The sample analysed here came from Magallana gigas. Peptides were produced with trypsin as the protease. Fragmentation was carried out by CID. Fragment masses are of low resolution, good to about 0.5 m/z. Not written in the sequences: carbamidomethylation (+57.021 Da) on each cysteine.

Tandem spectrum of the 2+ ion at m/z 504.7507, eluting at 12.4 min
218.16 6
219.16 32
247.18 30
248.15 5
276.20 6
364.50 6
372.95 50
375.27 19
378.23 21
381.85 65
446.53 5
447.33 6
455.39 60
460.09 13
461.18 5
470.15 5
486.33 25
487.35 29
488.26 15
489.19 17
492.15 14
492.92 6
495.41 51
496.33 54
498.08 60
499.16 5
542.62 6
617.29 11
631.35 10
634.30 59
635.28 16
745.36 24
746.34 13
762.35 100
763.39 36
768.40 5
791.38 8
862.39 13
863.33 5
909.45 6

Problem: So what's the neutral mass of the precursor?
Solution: Subtract 1.00728 from the m/z and multiply the result by 2: 1007.487 Da.

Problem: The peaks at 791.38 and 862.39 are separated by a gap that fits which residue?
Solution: They sit 71.01 apart, and that matches alanine (A) (residue mass 71.04).

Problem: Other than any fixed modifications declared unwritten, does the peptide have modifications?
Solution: No, none to report.

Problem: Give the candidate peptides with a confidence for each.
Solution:
1. VFQQQCAK | near certain

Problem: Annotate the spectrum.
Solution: y2 218.16; y3 378.23; y5 634.30; y6 762.35; y6²⁺ 381.85; y7 909.45; y7²⁺ 455.39; b2 247.18; b3 375.27; b5 631.35; b6 791.38; b7 862.39; y4-NH3 489.19; y5-NH3 617.29; y6-NH3 745.36; b4-NH3 486.33; a2 219.16; precursor-H2O²⁺ 495.41; y5 iso1 635.28; y6-NH3 iso1 746.34; y6 iso1 763.39; b7 iso1 863.33

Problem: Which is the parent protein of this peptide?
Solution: Glycosyltransferase 2-like domain-containing protein (A0A8W8LL96), residues 208 to 215; the same sequence is also encoded elsewhere (other genes: 2).

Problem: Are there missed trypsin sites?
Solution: Count: 0.

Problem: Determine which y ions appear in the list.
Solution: y2, y3, y5, y6 and y7.

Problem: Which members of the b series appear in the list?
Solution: b2, b3, b5, b6 and b7.